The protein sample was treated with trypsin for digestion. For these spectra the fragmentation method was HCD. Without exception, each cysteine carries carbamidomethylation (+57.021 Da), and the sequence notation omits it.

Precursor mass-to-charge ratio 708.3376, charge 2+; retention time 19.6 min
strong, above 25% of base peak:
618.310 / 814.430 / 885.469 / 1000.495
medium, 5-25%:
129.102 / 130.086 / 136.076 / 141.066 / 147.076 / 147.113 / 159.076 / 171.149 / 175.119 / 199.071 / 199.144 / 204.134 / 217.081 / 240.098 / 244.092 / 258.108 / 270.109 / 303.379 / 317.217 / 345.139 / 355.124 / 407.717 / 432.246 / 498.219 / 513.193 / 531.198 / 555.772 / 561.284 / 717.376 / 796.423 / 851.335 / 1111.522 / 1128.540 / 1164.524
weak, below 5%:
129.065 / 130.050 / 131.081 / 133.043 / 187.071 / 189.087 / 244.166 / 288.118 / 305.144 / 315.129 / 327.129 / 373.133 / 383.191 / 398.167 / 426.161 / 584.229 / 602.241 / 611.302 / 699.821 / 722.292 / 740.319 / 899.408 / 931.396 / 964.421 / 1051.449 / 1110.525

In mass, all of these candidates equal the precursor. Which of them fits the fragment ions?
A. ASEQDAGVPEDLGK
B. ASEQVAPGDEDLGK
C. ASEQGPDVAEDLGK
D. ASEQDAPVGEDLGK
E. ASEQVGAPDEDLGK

D, ASEQDAPVGEDLGK. Matched b and y ions: 14 for A, 9 for B, 9 for C, 16 for D and 9 for E.

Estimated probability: 99%
Annotation:
147.113: y1
204.134: y2
317.217: y3
432.246: y4
561.284: y5
618.310: y6
717.376: y7
814.430: y8
407.717: y8²⁺
885.469: y9
1000.495: y10
1128.540: y11
159.076: b2
288.118: b3
531.198: b5
602.241: b6
129.102: y1-H2O
130.086: y1-NH3
796.423: y8-H2O
1111.522: y11-NH3
555.772: y11-H2O²⁺
141.066: b2-H2O
270.109: b3-H2O
398.167: b4-H2O
513.193: b5-H2O
584.229: b6-H2O
131.081: a2
699.821: p-NH3²⁺
187.071: int DA
189.087: int SE-CO
199.071: int SE-H2O
217.081: int SE
240.098: int EQ-H2O
244.092: int QD
258.108: int EQ
315.129: int QDA
327.129: int SEQ-H2O
345.139: int SEQ
355.124: int EQD-H2O
373.133: int EQD
383.191: int DAPV
498.219: int PVGED
611.302: int PVGEDL